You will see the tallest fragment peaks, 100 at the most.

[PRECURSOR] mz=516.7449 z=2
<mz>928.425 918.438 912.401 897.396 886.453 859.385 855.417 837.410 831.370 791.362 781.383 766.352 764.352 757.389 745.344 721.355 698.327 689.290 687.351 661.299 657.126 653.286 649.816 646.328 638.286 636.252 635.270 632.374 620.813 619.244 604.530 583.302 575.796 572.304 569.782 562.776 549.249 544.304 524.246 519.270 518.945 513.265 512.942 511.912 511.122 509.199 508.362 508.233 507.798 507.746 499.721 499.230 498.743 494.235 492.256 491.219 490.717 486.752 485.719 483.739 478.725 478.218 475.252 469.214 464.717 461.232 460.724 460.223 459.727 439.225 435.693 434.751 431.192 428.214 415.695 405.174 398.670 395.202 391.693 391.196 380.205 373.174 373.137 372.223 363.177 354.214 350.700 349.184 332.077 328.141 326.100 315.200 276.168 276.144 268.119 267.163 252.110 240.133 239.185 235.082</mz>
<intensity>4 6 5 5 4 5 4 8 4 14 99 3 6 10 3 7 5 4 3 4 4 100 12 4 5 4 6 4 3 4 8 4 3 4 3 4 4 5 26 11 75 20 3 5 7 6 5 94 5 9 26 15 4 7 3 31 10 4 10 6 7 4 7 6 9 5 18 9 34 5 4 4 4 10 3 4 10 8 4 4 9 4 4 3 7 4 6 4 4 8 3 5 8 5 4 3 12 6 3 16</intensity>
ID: NHKEEGYR
Confidence: firm
Mods: none | Monoisotopic mass: 1031.4785 Da | Mass error: -3.1 ppm | Backbone bonds with an ion: 5 of 7 | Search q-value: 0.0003
Ions assigned:
- 395.202: y3+
- 524.246: y4+
- 653.286: y5+
- 781.383: y6+
- 391.196: y6++
- 918.438: y7+
- 459.727: y7++
- 252.110: b2+
- 380.205: b3+
- 638.286: b5+
- 635.270: y5-H2O+
- 636.252: y5-NH3+
- 764.352: y6-NH3+
- 235.082: b2-NH3+
- 363.177: b3-NH3+
- 507.746: p-H2O++
- 508.233: p-NH3++

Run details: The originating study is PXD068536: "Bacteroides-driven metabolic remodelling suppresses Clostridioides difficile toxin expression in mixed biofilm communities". Sample origin: Phocaeicola dorei CL02T00C15. Recorded for this sample: strain: CL02T00C15; medium: SAB+ broth. Cleaved with trypsin. The mass spectrometer used for acquisition was timsTOF Pro.